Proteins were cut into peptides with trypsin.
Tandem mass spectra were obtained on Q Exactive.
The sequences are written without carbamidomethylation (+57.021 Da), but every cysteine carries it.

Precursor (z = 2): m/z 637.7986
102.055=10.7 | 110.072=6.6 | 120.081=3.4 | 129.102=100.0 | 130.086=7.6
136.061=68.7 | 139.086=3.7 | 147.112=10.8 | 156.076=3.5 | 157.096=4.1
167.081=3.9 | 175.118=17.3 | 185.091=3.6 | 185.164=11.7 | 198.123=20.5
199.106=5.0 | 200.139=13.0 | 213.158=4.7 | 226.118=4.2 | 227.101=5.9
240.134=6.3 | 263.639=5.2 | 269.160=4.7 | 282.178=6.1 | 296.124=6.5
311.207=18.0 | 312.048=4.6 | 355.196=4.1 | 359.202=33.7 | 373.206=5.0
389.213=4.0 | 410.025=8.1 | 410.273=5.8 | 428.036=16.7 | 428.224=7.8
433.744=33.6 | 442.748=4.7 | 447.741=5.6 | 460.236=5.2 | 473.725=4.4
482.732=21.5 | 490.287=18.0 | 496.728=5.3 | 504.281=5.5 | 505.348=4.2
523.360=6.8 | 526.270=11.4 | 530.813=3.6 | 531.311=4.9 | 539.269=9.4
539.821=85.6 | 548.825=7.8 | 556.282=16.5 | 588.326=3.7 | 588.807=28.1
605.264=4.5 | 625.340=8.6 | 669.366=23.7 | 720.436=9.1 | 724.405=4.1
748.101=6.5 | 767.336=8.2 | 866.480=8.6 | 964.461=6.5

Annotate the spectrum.
175.118 [y1], 359.202 [y3], 767.336 [y6], 213.158 [b2], 428.224 [y4-H3PO4], 556.282 [y5-H3PO4], 669.366 [y6-H3PO4], 964.461 [y8-H3PO4], 482.732 [y8-H3PO4++], 539.269 [y9-H3PO4++], 282.178 [b3-H3PO4], 410.273 [b4-H3PO4], 523.360 [b5-H3PO4], 185.164 [a2], 588.807 [prec-H3PO4++]

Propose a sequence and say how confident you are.
VLS(+79.97)KLQS(+79.97)PSR
Confidence: 99%

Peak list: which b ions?
b2.